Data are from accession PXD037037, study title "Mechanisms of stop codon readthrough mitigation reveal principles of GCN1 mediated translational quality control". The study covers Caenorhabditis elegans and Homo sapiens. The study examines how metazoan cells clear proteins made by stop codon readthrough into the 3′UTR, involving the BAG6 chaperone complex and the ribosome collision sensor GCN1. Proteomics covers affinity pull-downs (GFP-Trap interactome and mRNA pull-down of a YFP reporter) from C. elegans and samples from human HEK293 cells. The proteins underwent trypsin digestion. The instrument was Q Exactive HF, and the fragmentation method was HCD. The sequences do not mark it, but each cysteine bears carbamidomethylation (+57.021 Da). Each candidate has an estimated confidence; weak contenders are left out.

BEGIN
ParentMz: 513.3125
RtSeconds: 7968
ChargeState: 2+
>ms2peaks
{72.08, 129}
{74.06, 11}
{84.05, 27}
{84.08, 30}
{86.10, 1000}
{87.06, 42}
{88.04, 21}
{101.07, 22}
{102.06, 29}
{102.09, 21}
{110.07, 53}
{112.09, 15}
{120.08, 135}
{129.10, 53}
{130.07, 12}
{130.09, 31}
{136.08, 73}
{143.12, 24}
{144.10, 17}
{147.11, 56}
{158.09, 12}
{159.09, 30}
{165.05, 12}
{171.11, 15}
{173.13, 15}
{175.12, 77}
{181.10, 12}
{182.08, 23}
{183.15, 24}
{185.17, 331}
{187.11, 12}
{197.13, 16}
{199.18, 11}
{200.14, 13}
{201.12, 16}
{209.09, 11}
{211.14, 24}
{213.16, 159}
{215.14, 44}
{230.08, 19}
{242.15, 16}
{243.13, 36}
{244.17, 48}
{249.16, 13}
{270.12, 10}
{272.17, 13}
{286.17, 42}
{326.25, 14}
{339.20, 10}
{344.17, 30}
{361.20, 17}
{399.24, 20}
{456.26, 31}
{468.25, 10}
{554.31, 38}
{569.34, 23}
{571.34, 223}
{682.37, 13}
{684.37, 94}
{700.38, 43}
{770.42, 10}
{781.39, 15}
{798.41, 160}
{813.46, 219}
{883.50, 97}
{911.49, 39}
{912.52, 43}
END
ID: IVLEPLWR (0.99)
Modified residues: none; Elemental formula: C50H80N12O11; Precursor mass error: +3.4 ppm; Matched intensity: 65%; Backbone bonds with an ion: 6 of 7; Protein: Elongation factor-like 1 (CELE_K10C3.5, O17944); Position in protein: 270-277
Fragment ions:
  175.12 y1
  361.20 y2
  571.34 y4
  286.17 y4^2
  700.38 y5
  813.46 y6
  912.52 y7
  213.16 b2
  326.25 b3
  158.09 y1-17
  344.17 y2-17
  554.31 y4-17
  682.37 y5-18
  185.17 a2
  183.15 internal PL-28
  211.14 internal PL
  215.14 internal LE-28
  243.13 internal LE
  72.08 Imm-V
  84.05 Imm-E-18
  86.10 Imm-L/I
  102.06 Imm-E
  112.09 Imm-R-17
  159.09 Imm-W